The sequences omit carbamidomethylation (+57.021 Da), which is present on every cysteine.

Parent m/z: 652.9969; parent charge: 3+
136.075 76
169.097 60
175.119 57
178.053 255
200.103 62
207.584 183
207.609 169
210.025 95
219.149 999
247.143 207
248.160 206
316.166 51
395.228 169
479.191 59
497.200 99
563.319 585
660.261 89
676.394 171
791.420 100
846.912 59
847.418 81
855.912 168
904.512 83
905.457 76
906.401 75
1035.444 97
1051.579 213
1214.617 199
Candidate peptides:
* FVETEHYFLDLPAFTK [confident, 99%]
Modified residues: none; Elemental formula: C95H133N19O26; Calculated mass: 1955.9669 Da; Intensity explained: 75%; Bond coverage: 9 of 15; From protein: Methionine--tRNA ligase (metG, A0A9R0P668); Location: 183-198; Taxon: Amycolatopsis mediterranei; Measured neutral mass: 1955.969 Da
Interpreted peaks:
y2+ +TK	248.160
y3+ +F	395.228
y5+ +PA	563.319
y6+ +L	676.394
y7+ +D	791.420
y8+ +L	904.512
y9+ +F	1051.579
y14++	855.912
y15++ +V	905.457
b2+ +FV	247.143
b7+	906.401
y14-H2O++	846.912
y14-NH3++	847.418
b8-H2O+	1035.444
a2+	219.149
PA internal	169.097
PAF internal	316.166
ETEH internal	497.200
imm. Y	136.075

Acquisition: Origin (species): Amycolatopsis mediterranei S699. Conditions of this sample: material: cells. The peptides come from proteins digested with trypsin. The data come from Q Exactive.